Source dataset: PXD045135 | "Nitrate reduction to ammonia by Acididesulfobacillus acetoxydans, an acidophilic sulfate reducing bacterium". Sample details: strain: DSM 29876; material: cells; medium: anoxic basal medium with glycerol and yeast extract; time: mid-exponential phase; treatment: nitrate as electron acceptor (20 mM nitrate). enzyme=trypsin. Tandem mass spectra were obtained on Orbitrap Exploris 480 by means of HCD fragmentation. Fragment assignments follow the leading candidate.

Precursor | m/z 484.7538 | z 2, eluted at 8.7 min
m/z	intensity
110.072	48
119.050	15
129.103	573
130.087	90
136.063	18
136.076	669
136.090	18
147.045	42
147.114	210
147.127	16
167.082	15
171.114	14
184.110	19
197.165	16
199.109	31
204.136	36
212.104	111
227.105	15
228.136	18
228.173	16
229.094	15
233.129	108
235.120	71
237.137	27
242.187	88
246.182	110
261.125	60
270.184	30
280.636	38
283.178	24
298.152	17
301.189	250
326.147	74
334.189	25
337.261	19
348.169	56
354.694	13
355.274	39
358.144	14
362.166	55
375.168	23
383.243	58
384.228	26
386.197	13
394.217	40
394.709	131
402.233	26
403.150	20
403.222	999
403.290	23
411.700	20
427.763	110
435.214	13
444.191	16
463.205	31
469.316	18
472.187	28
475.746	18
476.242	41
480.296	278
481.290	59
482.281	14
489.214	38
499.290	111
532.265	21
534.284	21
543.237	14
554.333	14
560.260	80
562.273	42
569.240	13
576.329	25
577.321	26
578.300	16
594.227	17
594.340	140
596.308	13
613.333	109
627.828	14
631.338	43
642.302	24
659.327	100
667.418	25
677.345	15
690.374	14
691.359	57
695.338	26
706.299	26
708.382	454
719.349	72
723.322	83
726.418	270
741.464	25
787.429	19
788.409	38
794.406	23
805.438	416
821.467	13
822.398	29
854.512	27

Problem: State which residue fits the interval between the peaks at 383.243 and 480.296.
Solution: With a residue mass of 97.053, proline (P) matches the gap of 97.053.

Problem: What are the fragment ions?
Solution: 147.114 [y1]; 246.182 [y2]; 383.243 [y3]; 480.296 [y4]; 594.340 [y5]; 708.382 [y6]; 354.694 [y6^2+]; 805.438 [y7]; 403.222 [y7^2+]; 261.125 [b2]; 375.168 [b3]; 489.214 [b4]; 723.322 [b6]; 362.166 [b6^2+]; 822.398 [b7]; 411.700 [b7^2+]; 129.103 [y1-18]; 130.087 [y1-17]; 228.173 [y2-18]; 691.359 [y6-17]; 788.409 [y7-17]; 394.709 [y7-17^2+]; 358.144 [b3-17]; 472.187 [b4-17]; 569.240 [b5-17]; 706.299 [b6-17]; 233.129 [a2]; 475.746 [precursor-18^2+]; 476.242 [precursor-17^2+]; 184.110 [internal-PN-28]; 212.104 [internal-PN]; 229.094 [internal-NN]; 235.120 [internal-PH]; 237.137 [internal-HV]; 326.147 [internal-PNN]; 334.189 [internal-PHV]; 463.205 [internal-NNPH]; 560.260 [internal-PNNPH]; 659.327 [internal-PNNPHV]; 110.072 [imm H]; 136.076 [imm Y]

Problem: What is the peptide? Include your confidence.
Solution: YPNNPHVK - 0.99

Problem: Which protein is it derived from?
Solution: Sulfite reductase (NADPH) (DEACI_4027, A0A8S0WRB9), residues 136 to 143.

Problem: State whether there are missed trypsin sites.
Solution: No missed cleavages.